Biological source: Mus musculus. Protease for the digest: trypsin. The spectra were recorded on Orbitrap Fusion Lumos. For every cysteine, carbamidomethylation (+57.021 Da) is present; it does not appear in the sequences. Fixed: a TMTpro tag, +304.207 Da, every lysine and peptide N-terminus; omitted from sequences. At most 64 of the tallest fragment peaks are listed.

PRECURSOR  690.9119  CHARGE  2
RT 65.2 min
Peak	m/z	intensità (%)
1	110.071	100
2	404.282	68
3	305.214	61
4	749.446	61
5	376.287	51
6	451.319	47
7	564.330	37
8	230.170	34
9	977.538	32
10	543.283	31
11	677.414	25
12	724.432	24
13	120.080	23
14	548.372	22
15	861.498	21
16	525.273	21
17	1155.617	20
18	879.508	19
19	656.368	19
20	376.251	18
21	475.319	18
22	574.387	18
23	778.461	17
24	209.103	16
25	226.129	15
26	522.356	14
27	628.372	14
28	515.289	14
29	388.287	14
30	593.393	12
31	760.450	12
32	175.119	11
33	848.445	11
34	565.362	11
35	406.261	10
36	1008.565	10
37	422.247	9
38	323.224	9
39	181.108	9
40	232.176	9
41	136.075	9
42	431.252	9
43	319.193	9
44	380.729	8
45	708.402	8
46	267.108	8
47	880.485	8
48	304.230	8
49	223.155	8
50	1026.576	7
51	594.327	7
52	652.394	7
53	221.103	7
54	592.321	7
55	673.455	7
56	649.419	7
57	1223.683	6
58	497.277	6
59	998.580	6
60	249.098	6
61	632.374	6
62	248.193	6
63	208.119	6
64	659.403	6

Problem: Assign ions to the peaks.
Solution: 451.319 [y1], 565.362 [y2], 652.394 [y3], 749.446 [y4], 880.485 [y5], 977.538 [y6], 404.282 [b1], 632.374 [b3], 376.287 [a1], 305.214 [tag ion]

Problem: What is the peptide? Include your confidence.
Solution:
1) VPMPSNK [0.99]

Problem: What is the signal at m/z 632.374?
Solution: That's b3 at m/z 632.374, in other words the first 3 residues (VPM), charge 1+.

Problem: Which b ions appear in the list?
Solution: b1 and b3.

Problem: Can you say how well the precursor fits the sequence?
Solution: Taking 690.9119 as the calculated m/z, the error equals 0.0 ppm.